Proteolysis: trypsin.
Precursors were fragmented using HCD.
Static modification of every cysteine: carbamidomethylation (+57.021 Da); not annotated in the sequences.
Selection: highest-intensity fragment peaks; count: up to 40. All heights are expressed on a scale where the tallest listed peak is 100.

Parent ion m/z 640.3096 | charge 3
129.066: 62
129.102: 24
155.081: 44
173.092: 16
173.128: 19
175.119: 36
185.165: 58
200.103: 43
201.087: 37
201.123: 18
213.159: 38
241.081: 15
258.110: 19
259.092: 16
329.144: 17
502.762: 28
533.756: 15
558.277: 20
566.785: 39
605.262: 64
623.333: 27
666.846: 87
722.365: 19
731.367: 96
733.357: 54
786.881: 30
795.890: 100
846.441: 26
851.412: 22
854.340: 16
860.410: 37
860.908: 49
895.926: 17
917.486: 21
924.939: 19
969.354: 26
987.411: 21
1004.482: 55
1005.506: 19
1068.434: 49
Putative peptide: AGAEEESLQSAIKGGNSDR (0.99)
Mods: none | Calculated monoisotopic mass: 1917.9028 Da | Precursor error: +2.2 ppm | Matched intensity: 73% | Bond coverage: 13 of 18 | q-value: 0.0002 | Measured neutral mass: 1917.907 Da
Assigned peaks: b_2 (129.066), int. AE-CO (173.092), int. SL-CO (173.128), y_1 (175.119), b_3 (200.103), int. AE (201.087), int. SL (201.123), int. EE-H2O (241.081), int. GAE (258.110), int. EE (259.092), b_4 (329.144), y_10 2+ (502.762), y_11-NH3 2+ (558.277), y_11 2+ (566.785), y_6 (605.262), y_12 2+ (623.333), y_13 2+ (666.846), y_14-H2O 2+ (722.365), y_14 2+ (731.367), y_7 (733.357), y_15-H2O 2+ (786.881), y_15 2+ (795.890), y_8 (846.441), y_16-H2O 2+ (851.412), y_16 2+ (860.410), y_16 2+ iso1 (860.908), y_17 2+ (895.926), y_9 (917.486)